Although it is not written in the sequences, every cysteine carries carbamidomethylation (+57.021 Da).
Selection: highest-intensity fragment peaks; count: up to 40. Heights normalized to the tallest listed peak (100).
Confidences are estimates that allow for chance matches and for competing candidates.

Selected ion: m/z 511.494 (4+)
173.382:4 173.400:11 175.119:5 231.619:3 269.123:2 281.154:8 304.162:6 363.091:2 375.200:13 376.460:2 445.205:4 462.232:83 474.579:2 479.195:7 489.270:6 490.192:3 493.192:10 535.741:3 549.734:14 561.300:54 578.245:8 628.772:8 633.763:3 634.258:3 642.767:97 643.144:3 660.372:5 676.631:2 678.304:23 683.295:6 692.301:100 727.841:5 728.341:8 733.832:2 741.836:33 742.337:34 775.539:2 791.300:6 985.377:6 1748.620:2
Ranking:
1) GW[+31.9898]RDEDGHLGEVVVSAER (confidence 80%)
Precursor neutral mass: 2041.947 Da
Explained peaks:
b12^2: 692.301
b11^2: 642.767
y4: 462.232
y5: 561.300
b13^2 13C: 742.337
b13^2: 741.836
b9^2: 549.734
y3: 375.200
b8^2: 493.192
y5^2: 281.154
b10^2: 578.245
b8: 985.377
b12-H2O^2: 683.295
y2: 304.162
b6: 791.300
y1: 175.119
y6: 660.372
y4-NH3: 445.205
y4^2: 231.619
b11-NH3^2: 634.258
b11-H2O^2: 633.763

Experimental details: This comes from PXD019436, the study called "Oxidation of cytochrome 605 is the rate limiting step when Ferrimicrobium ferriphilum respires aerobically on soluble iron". Organism(s): Ferrimicrobium acidiphilum DSM 19497. Sample conditions: run type: fraction series; strain: DSM 19497; material: cells; fraction: basic reverse phase fraction 05. Digestion of the proteins employed trypsin. MS2 spectra: HCD, acquired on Orbitrap Fusion.